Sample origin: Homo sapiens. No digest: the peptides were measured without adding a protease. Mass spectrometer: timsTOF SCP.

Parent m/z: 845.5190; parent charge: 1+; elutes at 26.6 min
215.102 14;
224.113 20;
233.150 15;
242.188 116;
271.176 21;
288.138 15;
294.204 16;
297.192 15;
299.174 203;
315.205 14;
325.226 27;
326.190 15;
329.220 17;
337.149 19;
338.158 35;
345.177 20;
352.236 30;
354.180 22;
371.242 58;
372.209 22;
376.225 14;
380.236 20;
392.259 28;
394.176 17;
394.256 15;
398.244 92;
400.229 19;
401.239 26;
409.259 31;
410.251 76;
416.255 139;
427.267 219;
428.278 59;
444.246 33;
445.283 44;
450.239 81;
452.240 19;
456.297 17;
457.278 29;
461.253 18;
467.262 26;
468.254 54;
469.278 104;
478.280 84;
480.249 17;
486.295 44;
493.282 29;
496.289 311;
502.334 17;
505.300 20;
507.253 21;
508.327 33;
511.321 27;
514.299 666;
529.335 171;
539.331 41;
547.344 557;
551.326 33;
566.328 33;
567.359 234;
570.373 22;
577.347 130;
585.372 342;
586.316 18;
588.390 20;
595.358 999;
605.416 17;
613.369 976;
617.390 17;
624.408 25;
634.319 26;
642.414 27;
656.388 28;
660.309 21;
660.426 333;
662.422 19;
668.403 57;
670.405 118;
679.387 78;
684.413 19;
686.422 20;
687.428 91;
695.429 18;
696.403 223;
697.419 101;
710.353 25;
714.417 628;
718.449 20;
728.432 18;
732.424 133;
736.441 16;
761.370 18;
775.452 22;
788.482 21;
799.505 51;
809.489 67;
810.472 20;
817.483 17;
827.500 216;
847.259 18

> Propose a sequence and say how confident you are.
GQLKSVTI (confidence 99%)

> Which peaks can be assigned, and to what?
233.150: y2, 547.344: y5, 660.426: y6, 788.482: y7, 299.174: b3, 427.267: b4, 514.299: b5, 613.369: b6, 714.417: b7, 401.239: y4-H2O, 529.335: y5-H2O, 642.414: y6-H2O, 409.259: b4-H2O, 496.289: b5-H2O, 595.358: b6-H2O, 696.403: b7-H2O, 271.176: a3, 585.372: a6, 686.422: a7, 827.500: precursor-H2O, 242.188: int(LK), 297.192: int(KSV-H2O), 315.205: int(KSV), 329.220: int(LKS), 416.255: int(KSVT), 457.278: int(QLKS), 428.278: b4 iso1

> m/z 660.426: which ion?
The signal at m/z 660.426 corresponds to y6, namely the last 6 residues (LKSVTI), charge 1+.

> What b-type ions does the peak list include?
b3, b4, b5, b6 and b7.

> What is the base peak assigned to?
The ion observed at m/z 595.358 is b6-H2O. It represents the first 6 residues (GQLKSV), charge 1+ after loss of water.